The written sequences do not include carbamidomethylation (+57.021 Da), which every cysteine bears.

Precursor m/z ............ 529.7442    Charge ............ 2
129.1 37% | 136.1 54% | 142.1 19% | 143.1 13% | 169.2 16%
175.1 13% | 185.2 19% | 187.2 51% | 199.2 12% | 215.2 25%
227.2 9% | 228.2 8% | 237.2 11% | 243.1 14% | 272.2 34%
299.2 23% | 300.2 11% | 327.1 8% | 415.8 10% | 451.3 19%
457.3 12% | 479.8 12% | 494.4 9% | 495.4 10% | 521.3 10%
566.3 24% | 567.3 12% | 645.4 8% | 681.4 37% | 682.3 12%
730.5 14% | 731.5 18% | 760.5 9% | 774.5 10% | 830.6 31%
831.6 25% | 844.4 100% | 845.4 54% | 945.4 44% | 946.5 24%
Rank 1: LTYDDFER (prob. 0.99)
Modified residues: none
Chemical formula: C47H67N11O17
Calculated mass: 1057.4716 Da
Precursor error: +2.1 ppm
Matched intensity: 52%
Residues the ladder does not order: F6-E7
What each peak is: 136.1: Y immonium, 175.1: y1, 187.2: a2, 215.2: b2, 451.3: y3, 566.3: y4, 681.4: y5, 682.3: y5 iso1, 844.4: y6, 845.4: y6 iso1, 945.4: y7, 946.5: y7 iso1

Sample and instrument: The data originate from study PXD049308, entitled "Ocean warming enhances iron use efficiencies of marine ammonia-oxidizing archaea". Sampled organism(s): Nitrosopumilus maritimus SCM1. The sample: strain: SCM1; material: whole cells; medium: trace metal clean medium with 1 mM ammonia. Enzyme used for proteolysis: trypsin. Measurements were performed with Orbitrap Fusion as the instrument. Low-resolution MS/MS; allow 0.5 m/z on fragment masses.